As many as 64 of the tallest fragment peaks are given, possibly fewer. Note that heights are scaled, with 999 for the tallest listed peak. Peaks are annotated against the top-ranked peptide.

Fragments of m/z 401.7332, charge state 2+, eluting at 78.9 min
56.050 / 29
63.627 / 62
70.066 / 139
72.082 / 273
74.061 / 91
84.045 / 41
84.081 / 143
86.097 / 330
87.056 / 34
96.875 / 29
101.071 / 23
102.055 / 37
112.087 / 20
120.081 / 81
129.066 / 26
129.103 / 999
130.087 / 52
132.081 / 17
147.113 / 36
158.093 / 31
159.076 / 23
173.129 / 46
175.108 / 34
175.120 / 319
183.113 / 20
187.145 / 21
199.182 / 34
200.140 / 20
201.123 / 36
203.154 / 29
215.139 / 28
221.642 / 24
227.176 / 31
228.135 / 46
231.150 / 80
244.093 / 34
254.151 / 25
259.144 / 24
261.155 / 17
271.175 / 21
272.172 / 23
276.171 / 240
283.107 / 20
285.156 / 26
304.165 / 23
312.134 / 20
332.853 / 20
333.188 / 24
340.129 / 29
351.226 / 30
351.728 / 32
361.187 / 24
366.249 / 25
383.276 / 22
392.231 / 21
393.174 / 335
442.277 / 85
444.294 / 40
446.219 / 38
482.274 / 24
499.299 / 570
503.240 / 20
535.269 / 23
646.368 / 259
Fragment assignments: 175.120 = y1 +R, 442.277 = y4 +PVA, 221.642 = y4^2+, 499.299 = y5 +G, 646.368 = y6 +F, 304.165 = b2 +[Carbamidomethyl]-VF, 361.187 = b3 +G, 158.093 = y1-NH3, 482.274 = y5-NH3, 129.103 = a1, 276.171 = a2, 254.151 = GPV internal, 70.066 = Imm-P, 72.082 = Imm-V, 112.087 = Imm-R-NH3, 120.081 = Imm-F
Proposed sequence: [Carbamidomethyl]-VFGPVAR, 75%
Measured neutral mass: 801.452 Da

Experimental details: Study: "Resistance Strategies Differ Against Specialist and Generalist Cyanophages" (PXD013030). Proteins extracted in 2% SDC with sonication, reduced, alkylated and digested twice with trypsin, desalted on C18 tips; label-free reverse-phase nanoLC (180 min gradient) on a Q Exactive Plus, positive mode, top-10 HCD. The sample: organism: Synechococcus; treatment: cyanophage infection. Digestion: trypsin. Fragmentation method: HCD.